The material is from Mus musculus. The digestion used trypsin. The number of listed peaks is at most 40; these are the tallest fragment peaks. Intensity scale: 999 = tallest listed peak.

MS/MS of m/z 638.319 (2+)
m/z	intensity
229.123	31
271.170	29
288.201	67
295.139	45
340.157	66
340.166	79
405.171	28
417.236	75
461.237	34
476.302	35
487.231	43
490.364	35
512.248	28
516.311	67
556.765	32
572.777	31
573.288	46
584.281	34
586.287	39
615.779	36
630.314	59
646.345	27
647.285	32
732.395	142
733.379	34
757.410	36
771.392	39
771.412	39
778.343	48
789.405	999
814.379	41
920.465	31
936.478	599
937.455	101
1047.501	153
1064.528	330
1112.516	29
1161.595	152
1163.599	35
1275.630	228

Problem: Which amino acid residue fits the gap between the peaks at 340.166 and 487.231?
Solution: The spacing of 147.065 matches phenylalanine (F), whose residue mass is 147.068.

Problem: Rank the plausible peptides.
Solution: [Carbamidomethyl]-GPQFGSEVELR
Probability: 85%
Close rivals: none of these (15%)

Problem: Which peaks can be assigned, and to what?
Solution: y2 288.201 | b3 340.166 | b4 487.231 | y4 516.311 | y10-NH3^2+ 572.777 | y6 732.395 | y7-H2O 771.392 | y7 789.405 | y8 936.478 | y9-NH3 1047.501 | y9 1064.528 | y10 1161.595 | precursor 1275.630

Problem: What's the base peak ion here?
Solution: The peak at m/z 789.405 is assigned to y7, which represents the last 7 residues (GSEVELR), charge 1+.

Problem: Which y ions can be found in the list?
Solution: y2, y4, y6, y7, y8, y9 and y10.

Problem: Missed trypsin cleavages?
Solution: No.